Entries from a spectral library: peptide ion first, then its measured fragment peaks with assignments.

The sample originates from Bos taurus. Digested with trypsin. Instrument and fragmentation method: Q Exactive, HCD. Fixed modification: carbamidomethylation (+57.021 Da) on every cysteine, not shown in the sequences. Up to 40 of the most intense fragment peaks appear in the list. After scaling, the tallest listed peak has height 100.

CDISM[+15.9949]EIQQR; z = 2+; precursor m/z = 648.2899
  147.113 / 22
  175.120 / 16 <y1>
  185.165 / 20
  186.088 / 10
  187.145 / 12
  199.181 / 10
  213.160 / 13
  223.107 / 19
  227.176 / 11
  243.136 / 10
  244.093 / 35
  251.103 / 10
  276.065 / 49 <b2>
  303.985 / 16
  334.141 / 12
  357.177 / 21
  389.150 / 19 <b3>
  397.170 / 44
  398.172 / 61
  431.239 / 13 <y3>
  544.323 / 10 <y4>
  584.353 / 15
  616.805 / 13
  642.315 / 11
  650.281 / 10
  673.365 / 13 <y5>
  678.308 / 24
  691.307 / 10
  783.396 / 13
  813.341 / 11
  820.406 / 10 <y6>
  841.369 / 100
  843.431 / 30 <y7-64>
  847.397 / 35
  898.461 / 22
  907.431 / 39 <y7>
  940.440 / 40
  1020.519 / 11 <y8>
  1071.436 / 11
  1082.561 / 16
Estimated confidence: almost certain